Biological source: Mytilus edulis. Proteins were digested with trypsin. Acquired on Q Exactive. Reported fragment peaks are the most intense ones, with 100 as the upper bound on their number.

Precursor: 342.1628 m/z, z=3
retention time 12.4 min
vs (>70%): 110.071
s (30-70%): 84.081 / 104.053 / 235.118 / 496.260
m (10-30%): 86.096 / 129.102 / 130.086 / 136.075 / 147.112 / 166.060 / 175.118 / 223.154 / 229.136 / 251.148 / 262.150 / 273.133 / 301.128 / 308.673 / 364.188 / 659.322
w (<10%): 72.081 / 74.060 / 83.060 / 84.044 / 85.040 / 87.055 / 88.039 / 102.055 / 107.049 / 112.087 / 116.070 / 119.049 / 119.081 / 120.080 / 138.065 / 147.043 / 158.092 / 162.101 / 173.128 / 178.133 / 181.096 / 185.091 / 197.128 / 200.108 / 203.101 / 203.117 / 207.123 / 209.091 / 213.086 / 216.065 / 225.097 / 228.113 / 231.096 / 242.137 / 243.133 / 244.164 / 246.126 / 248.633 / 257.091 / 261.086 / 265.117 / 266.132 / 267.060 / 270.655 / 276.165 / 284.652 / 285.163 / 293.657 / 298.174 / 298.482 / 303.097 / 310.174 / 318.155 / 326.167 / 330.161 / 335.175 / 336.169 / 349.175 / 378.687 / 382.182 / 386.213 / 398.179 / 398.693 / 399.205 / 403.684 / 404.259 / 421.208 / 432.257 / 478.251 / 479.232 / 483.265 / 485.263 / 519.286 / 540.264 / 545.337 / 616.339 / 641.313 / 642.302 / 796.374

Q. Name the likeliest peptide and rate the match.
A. MPHYPHSR, high

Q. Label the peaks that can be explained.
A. 175.12: y1 | 262.15: y2 | 399.21: y3 | 200.11: y3++ | 496.26: y4 | 248.63: y4++ | 659.32: y5 | 330.16: y5++ | 796.37: y6 | 398.69: y6++ | 266.13: y6+++ | 298.48: y7+++ | 158.09: y1-NH3 | 382.18: y3-NH3 | 478.25: y4-H2O | 479.23: y4-NH3 | 641.31: y5-H2O | 642.30: y5-NH3 | 398.18: int(PHY) | 104.05: imm(M) | 110.07: imm(H) | 112.09: imm(R-NH3) | 136.08: imm(Y)